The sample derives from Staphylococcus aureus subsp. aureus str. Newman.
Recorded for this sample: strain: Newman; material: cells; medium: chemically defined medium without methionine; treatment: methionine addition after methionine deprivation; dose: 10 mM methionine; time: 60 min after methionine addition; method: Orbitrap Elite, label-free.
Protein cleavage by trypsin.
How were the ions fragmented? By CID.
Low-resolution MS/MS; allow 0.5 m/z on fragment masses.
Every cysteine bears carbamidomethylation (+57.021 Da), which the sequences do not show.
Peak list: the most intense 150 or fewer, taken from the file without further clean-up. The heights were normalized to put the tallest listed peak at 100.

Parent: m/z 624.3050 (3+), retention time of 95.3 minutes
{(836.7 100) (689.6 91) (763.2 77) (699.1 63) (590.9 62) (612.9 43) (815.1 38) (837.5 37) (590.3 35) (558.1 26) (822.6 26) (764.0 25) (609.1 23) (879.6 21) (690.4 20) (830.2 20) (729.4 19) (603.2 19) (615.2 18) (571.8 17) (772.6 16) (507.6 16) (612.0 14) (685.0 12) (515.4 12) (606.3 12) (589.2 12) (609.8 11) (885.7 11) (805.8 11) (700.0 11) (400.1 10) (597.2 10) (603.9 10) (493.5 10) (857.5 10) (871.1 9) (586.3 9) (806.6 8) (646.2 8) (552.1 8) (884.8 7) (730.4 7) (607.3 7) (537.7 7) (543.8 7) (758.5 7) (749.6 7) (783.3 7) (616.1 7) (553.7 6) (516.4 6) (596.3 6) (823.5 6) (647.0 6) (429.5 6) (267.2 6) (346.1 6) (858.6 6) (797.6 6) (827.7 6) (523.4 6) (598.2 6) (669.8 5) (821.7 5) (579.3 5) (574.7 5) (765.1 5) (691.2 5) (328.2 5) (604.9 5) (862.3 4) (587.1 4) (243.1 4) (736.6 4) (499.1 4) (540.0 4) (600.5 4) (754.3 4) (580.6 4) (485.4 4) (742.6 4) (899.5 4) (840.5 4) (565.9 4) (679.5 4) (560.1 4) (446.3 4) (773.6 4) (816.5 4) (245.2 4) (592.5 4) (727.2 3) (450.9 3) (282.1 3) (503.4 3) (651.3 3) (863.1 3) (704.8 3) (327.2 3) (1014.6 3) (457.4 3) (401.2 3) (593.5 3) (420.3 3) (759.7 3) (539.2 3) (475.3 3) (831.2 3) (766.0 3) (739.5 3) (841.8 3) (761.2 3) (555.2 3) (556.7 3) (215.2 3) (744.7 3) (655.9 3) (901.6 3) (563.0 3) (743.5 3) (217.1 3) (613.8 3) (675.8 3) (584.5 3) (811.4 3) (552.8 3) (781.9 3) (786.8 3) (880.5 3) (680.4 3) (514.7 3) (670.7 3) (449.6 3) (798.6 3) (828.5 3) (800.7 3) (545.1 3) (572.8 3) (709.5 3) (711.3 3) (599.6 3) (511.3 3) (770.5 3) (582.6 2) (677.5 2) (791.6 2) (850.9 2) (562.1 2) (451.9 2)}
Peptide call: LEIM[Oxidation]NHM[Oxidation]LQTIDQPR
Confidence: likely, 80%
Ions assigned:
400.1  y3
401.2  y3 isotope
507.6  b8 2+
515.4  y4
571.8  b9 2+
685.0  y11 2+
729.4  y6
730.4  y6 isotope
754.3  b6
815.1  y13 2+
857.5  y7
858.6  y7 isotope
879.6  y14 2+